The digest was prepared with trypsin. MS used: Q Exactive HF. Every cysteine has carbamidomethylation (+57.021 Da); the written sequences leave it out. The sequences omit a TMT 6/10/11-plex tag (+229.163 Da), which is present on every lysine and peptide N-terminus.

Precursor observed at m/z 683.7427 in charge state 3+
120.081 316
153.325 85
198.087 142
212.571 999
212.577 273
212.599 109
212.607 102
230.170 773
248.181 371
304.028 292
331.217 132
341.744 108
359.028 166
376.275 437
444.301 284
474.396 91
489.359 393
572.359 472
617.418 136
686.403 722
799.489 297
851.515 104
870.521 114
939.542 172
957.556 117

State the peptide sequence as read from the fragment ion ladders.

From precursor m/z 683.7427 and charge 3+, the neutral mass comes to 2048.206 Da.

y series read C-terminus first; origin at water plus a proton (19.018):
y1 376.275: +357.257 = K(+229.16)
y2 489.359: +113.084 = L/I
y3 617.418: +128.059 = Q
y5 851.515: +234.097 = a gap that fits A + Y, or F + S, or H + P (order open)
What remains between the final y ion and the whole peptide (MH+)? 1197.70 = unidentified residues

Starting from a proton (1.007), the b series reads from the N-terminus:
b1 331.217: +330.210 = T with the terminal +229.16
b2 444.301: +113.084 = L/I
b3 572.359: +128.058 = Q
b4 686.403: +114.044 = N
b5 799.489: +113.086 = L/I
b6 870.521: +71.032 = A
b7 957.556: +87.035 = S

Joining the ladders at b 957.556 and y 851.515: 241.15 = a gap that fits L/I + Q (order open)

Reading, N- to C-terminus: TLQNLAS<gap 241.15><gap 234.097>QLK (unresolved stretches are given as masses). L is written for L/I.

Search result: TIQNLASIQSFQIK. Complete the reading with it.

241.15 Da is IQ, whose residues add up to 241.143.
234.097 Da is SF, whose residues add up to 234.100.
Total: 2048.204 Da calculated, 2048.206 Da from the precursor.

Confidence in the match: high
What each peak is: imm(F) at 120.081 | cleaved tag at 230.170 | b_1 at 331.217 | y_1 at 376.275 | b_2 at 444.301 | y_2 at 489.359 | b_3 at 572.359 | y_3 at 617.418 | b_4 at 686.403 | b_5 at 799.489 | y_5 at 851.515 | b_6 at 870.521 | b_7-H2O at 939.542 | b_7 at 957.556